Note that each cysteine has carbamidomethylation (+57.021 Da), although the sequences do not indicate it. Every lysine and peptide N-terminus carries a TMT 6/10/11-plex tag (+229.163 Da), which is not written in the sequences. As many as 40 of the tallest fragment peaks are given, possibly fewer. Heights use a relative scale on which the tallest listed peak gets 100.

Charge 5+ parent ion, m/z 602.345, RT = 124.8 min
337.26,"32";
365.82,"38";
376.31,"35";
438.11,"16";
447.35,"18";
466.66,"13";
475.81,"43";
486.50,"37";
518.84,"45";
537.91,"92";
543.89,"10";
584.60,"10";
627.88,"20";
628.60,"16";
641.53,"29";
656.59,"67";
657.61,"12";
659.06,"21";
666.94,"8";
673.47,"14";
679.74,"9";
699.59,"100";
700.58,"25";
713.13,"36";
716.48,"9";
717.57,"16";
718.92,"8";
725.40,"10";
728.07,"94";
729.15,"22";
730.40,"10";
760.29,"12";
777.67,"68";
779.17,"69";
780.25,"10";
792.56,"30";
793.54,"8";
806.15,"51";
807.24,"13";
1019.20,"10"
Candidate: IKGDVPSVGLEGPDVDLQGPEAK - 0.99
Modifications: only the fixed ones | Theoretical neutral mass: 3006.6846 Da | Bond coverage: 10 of 22 | Protein match: Neuroblast differentiation-associated protein AHNAK (AHNAK, Q09666) | Protein positions: 5208-5230 | Organism: Homo sapiens | Precursor neutral mass: 3006.689 Da | Order taken from the database: I1-V8, P13-V15, D16-Q18, P20-E21
Identified fragments: 699.59: y11^2+; 728.07: y12^2+; 777.67: b11^2+; 656.59: b9^2+; 806.15: b12^2+; 365.82: y5^2+; 486.50: b5^2+ or y7^2+; 713.13: b10^2+; 376.31: y1; 337.26: y4^2+; 792.56: y13^2+; 627.88: b8^2+; 447.35: y2; 673.47: y4; 543.89: y8^2+; 1019.20: y18^2+ or b16^2+; 730.40: y5; 718.92: y12-H2O^2+

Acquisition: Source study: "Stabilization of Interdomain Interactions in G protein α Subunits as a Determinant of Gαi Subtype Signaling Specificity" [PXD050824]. The sample originates from Homo sapiens. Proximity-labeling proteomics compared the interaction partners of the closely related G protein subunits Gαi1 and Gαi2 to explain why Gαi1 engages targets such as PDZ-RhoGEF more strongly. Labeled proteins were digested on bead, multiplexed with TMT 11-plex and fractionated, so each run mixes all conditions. Digestion enzyme: trypsin. Instrument and fragmentation method: Orbitrap Fusion, CID. Expect fragment mass errors of up to 0.5 m/z.